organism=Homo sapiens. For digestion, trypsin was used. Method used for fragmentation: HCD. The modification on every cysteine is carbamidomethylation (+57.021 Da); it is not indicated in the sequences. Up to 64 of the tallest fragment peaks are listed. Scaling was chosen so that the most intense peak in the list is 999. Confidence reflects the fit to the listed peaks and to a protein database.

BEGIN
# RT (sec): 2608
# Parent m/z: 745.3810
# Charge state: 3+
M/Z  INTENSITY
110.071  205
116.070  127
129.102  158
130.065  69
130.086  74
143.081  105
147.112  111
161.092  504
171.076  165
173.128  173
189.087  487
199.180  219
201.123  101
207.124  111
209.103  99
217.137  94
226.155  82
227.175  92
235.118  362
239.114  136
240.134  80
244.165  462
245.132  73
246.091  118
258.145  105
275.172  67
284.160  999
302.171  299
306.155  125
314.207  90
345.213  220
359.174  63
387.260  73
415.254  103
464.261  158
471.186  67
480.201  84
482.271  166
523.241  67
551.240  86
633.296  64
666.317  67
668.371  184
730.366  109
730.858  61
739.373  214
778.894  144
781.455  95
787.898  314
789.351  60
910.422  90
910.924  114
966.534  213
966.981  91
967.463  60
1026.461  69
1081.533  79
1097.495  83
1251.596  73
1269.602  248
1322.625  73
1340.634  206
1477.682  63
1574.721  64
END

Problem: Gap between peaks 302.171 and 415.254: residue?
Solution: The peaks are 113.083 apart, matching leucine or isoleucine (L/I) with residue mass 113.084.

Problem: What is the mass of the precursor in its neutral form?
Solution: 2233.121 Da, from (m/z − 1.00728) × 3.

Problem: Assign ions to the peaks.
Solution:
147.112,y1
244.165,y2
345.213,y3
482.271,y4
668.371,y6
781.455,y7
966.534,y9
739.373,y14^2
787.898,y15^2
966.981,y18^2
189.087,b2
302.171,b3
415.254,b4
129.102,y1-H2O
130.086,y1-NH3
226.155,y2-H2O
464.261,y4-H2O
730.366,y14-H2O^2
730.858,y14-NH3^2
778.894,y15-H2O^2
171.076,b2-H2O
284.160,b3-H2O
161.092,a2
387.260,a4
173.128,internal SL-CO
199.180,internal LI-CO
201.123,internal SL
207.124,internal PH-CO
209.103,internal HA
217.137,internal IM-CO
227.175,internal LI
235.118,internal PH
239.114,internal HT
245.132,internal IM
246.091,internal MN
306.155,internal PHA
314.207,internal SLI
359.174,internal IMN
480.201,internal MNPH
110.071,H immonium

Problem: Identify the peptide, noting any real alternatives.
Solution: TSLIMNPHASTN[Deamidated]GQLSVHTPK (secure)